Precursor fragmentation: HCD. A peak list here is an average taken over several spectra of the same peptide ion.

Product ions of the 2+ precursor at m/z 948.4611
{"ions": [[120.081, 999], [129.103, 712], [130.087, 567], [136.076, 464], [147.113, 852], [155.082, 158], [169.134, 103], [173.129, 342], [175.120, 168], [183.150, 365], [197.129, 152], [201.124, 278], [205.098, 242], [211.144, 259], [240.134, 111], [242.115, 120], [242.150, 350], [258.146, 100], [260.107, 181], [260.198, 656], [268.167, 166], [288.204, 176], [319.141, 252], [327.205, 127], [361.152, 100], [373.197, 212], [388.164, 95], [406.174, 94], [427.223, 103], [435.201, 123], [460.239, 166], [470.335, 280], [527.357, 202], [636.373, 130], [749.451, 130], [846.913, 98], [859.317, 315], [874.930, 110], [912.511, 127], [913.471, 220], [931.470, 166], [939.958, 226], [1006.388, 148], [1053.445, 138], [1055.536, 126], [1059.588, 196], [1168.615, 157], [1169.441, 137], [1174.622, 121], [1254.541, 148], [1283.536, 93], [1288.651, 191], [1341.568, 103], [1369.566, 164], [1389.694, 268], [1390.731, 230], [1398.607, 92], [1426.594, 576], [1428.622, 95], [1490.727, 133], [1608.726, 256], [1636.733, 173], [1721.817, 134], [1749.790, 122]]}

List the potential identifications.
FGNSTTNDFYLSGPLIK, carrying a sodium ion in place of a proton (+21.982 Da) at an undetermined site, 99%

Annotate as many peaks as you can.
imm. F = 120.081, y1-H2O = 129.103, y1-NH3 = 130.087, imm. Y = 136.076, y1 = 147.113, GP internal = 155.082, LS-CO internal = 173.129, PL-CO internal = 183.150, LS internal = 201.124, b2 = 205.098, PL internal = 211.144, LSG-H2O internal = 240.134, SGP internal = 242.115, LSG internal = 258.146, y2 = 260.198, GPL internal = 268.167, b3 = 319.141, b4-H2O = 388.164, b4 = 406.174, y4 = 470.335, y5 = 527.357, b8 = 859.317, y16^2+ = 874.930, prec-NH3^2+ = 939.958, b9 = 1006.388, b10 = 1169.441, y10 = 1174.622, y11 = 1288.651, a12 = 1341.568, b12 = 1369.566, y12 = 1389.694, a13 = 1398.607, b13 = 1426.594, a15 = 1608.726, b15 = 1636.733, a16 = 1721.817, b16 = 1749.790

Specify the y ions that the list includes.
y1, y2, y4, y5, y10, y11, y12 and y16.

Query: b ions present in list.
b2, b3, b4, b8, b9, b10, b12, b13, b15 and b16.